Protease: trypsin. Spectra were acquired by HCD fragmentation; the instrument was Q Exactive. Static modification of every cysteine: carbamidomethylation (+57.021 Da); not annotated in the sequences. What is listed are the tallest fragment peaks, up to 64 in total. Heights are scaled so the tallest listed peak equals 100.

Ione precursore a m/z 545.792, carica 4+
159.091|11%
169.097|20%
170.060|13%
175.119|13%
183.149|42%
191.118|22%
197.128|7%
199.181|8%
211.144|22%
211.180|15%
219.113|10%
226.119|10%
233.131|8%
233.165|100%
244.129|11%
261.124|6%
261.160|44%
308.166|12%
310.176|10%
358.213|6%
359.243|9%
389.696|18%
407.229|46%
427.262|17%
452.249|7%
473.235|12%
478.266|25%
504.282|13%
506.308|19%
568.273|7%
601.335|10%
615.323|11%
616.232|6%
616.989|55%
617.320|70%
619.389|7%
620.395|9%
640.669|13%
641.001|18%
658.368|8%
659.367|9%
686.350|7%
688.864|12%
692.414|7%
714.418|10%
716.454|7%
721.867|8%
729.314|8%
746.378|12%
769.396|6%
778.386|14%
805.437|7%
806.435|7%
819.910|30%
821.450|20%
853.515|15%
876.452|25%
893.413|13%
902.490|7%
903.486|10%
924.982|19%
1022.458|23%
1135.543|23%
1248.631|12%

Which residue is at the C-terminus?
Lysine, i.e. K.

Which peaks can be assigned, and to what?
a2 = 233.165 | y15³⁺ 13C = 617.320 | y15³⁺ = 616.989 | y3 = 407.229 | b2 = 261.160 | internal PL-CO = 183.149 | y13²⁺ = 819.910 | y4 = 478.266 | y14²⁺ = 876.452 | y8 = 1022.458 | y9 = 1135.543 | internal FA-CO = 191.118 | internal PL = 211.144 | internal AP = 169.097 | y15²⁺ = 924.982 | y6²⁺ = 389.696 | y16³⁺ 13C = 641.001 | y6 = 778.386 | y7 = 893.413 | y16³⁺ = 640.669 | internal LFDK = 504.282 | y5²⁺ = 308.166 | y12²⁺ = 746.378 | y10 = 1248.631 | y11²⁺ = 688.864 | internal DK = 244.129 | y5 = 615.323 | internal PLFDK = 601.335 | internal PLFDKI = 714.418 | internal FA = 219.113 | y2 = 310.176 | y9²⁺ = 568.273 | internal PLF = 358.213 | internal PY = 261.124

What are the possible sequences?
LFAPLFDKIIEDYHAPYK
ID confidence: 0.99

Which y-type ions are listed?
y2, y3, y4, y5, y6, y7, y8, y9, y10, y11, y12, y13, y14, y15 and y16.

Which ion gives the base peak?
m/z 233.165 is a2: the first 2 residues (LF), charge 1+, minus CO.